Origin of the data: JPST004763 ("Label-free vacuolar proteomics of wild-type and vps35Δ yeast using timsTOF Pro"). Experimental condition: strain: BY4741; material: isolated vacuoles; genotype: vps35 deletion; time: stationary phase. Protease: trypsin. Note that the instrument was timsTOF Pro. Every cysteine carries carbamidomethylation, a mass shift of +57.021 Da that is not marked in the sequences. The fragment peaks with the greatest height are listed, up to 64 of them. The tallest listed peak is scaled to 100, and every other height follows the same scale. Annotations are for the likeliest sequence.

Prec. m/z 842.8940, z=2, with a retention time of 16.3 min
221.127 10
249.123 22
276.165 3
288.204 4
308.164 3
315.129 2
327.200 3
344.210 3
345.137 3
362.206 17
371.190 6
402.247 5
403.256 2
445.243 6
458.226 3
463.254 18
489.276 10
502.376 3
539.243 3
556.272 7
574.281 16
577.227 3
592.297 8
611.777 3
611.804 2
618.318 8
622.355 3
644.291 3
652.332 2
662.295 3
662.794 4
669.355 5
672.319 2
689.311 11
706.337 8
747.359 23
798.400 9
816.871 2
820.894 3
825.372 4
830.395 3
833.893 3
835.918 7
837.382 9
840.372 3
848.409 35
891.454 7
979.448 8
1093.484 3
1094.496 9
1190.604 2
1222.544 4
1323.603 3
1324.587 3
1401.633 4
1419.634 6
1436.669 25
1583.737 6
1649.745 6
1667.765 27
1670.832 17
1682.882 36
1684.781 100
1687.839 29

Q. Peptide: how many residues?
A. Peptide length = 14 residues.

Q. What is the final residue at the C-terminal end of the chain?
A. Arginine (R).

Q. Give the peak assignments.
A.
y2	288.204
y3	402.247
y4	489.276
y5	618.318
y6	747.359
y7	848.409
y8	979.448
y9	1093.484
y10	1222.544
y10^2	611.777
y11^2	662.295
y12	1436.669
y13	1583.737
b2	249.123
b3	362.206
b4	463.254
b5	592.297
b6	706.337
b7	837.382
y7-H2O	830.395
y12-NH3	1419.634
b4-H2O	445.243
b5-H2O	574.281
b6-NH3	689.311
a2	221.127
precursor-H2O^2	833.893
precursor	1684.781
int LTEN	458.226
y11^2 M+1	662.794

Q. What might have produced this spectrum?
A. TFLTENMTEESNIR
Estimated confidence: 0.99

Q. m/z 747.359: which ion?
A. At m/z 747.359: y6, corresponding to the last 6 residues (EESNIR), charge 1+.